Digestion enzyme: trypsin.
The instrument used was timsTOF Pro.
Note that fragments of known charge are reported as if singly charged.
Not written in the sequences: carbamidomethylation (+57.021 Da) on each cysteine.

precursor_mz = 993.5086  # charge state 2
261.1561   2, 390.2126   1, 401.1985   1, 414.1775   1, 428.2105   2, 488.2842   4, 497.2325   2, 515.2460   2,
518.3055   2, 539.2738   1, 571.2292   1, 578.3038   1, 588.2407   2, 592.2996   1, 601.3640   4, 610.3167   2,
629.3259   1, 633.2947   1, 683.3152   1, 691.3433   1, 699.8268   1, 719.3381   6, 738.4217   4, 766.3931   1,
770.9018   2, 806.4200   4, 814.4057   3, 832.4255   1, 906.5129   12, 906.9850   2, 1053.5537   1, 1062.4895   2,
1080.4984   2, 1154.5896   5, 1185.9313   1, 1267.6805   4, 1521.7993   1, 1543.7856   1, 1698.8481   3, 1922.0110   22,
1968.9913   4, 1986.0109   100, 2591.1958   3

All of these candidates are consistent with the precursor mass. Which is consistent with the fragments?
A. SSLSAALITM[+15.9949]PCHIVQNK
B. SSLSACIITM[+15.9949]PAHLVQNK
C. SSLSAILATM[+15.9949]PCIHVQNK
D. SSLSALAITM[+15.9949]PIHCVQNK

Option B.

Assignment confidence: 99%
Explained peaks: 1986.0109: prec, 906.5129: y(8), 719.3381: b(7), 1154.5896: y(10), 601.3640: y(5), 1267.6805: y(11), 488.2842: y(4), 738.4217: y(6), 806.4200: y(14)^2, 1698.8481: y(15), 814.4057: b(8)-H2O, 1080.4984: b(10), 588.2407: b(6)-H2O, 518.3055: int(PAHLV), 261.1561: y(2), 770.9018: y(13)^2, 428.2105: b(5)-H2O, 1062.4895: b(10)-H2O, 1053.5537: y(9), 691.3433: a(7), 832.4255: b(8)